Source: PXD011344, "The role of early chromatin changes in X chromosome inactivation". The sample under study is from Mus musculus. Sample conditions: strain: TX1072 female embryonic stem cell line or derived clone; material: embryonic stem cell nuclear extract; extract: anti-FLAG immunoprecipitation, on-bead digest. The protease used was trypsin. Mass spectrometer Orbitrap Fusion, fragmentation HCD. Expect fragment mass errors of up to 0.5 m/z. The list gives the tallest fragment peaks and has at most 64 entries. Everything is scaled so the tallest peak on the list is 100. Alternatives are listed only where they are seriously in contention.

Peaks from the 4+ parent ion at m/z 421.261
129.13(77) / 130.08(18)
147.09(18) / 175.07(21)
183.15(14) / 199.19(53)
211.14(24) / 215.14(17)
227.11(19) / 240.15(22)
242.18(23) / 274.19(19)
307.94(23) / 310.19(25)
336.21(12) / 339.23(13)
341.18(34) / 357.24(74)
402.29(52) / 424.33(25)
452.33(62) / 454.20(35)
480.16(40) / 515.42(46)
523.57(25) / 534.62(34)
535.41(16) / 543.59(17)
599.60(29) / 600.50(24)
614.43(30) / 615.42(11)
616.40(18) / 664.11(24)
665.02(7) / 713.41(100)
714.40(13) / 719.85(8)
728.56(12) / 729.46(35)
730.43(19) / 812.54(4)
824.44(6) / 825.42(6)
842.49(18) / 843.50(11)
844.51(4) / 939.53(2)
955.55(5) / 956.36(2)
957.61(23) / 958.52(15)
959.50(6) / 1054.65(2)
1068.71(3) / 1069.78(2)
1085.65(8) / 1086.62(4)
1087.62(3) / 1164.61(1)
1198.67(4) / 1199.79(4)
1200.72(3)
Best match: LIEKLQDLDVIKVR
Certainty: almost certain, 99%
Stretches of unproven order: none
Peak annotations: 175.07 = y1; 199.19 = a2; 227.11 = b2; 274.19 = y2; 307.94 = y5++; 402.29 = y3; 515.42 = y4; 534.62 = b9++ or y9-H2O++; 543.59 = y9++; 614.43 = y5; 615.42 = y5 isotope; 664.11 = y11++; 728.56 = y12++; 729.46 = y6; 730.43 = y6 isotope; 812.54 = a7; 842.49 = y7; 843.50 = y7 isotope; 939.53 = y8-H2O; 957.61 = y8; 958.52 = y8 isotope; 1068.71 = b9; 1069.78 = b9 isotope; 1085.65 = y9; 1086.62 = y9 isotope; 1198.67 = y10